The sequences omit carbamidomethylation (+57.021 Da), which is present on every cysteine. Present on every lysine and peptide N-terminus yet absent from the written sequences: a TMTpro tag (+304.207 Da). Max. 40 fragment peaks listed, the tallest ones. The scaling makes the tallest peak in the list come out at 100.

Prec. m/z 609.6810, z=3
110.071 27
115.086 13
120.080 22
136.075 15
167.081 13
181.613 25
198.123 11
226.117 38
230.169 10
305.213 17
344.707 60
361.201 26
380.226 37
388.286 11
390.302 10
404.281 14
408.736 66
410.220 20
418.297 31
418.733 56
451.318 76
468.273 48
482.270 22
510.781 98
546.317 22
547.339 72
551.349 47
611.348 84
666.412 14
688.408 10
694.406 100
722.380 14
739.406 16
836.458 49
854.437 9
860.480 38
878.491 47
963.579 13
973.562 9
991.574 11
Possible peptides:
1) LEFPSLPQCK (confidence 0.99)
Modifications: only the fixed ones; Chemical formula: C71[13C]14H137N15[15N]4O22S; Calculated monoisotopic mass: 1826.0257 Da; Precursor error: -2.5 ppm; Bond coverage: 8 of 9; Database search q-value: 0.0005; Source protein: Serine/threonine/tyrosine-interacting protein (STYX, Q8WUJ0); Protein positions: 6-15; Protein's organism: Homo sapiens; Neutral mass: 1826.021 Da; Residues whose order the peaks leave open: P4-S5
Ion assignments:
* 120.080 = imm F
* 198.123 = int(PQ-CO)
* 226.117 = int(PQ)
* 305.213 = cleaved tag
* 390.302 = a1
* 410.220 = y4-NH3++
* 418.297 = b1
* 418.733 = y4++
* 451.318 = y1
* 547.339 = b2
* 611.348 = y2
* 666.412 = a3
* 694.406 = b3
* 722.380 = y3-NH3
* 739.406 = y3
* 836.458 = y4
* 860.480 = b5-H2O
* 878.491 = b5
* 963.579 = a6
* 973.562 = b6-H2O
* 991.574 = b6

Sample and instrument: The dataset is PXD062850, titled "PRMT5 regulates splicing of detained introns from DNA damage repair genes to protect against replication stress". The biological material was derived from Homo sapiens. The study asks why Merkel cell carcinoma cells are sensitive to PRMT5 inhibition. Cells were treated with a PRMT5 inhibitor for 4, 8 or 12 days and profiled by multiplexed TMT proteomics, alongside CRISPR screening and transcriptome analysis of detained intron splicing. Experimental condition: material: Merkel cell carcinoma cells. The protein sample was treated with trypsin for digestion. Instrument: Orbitrap Eclipse, HCD.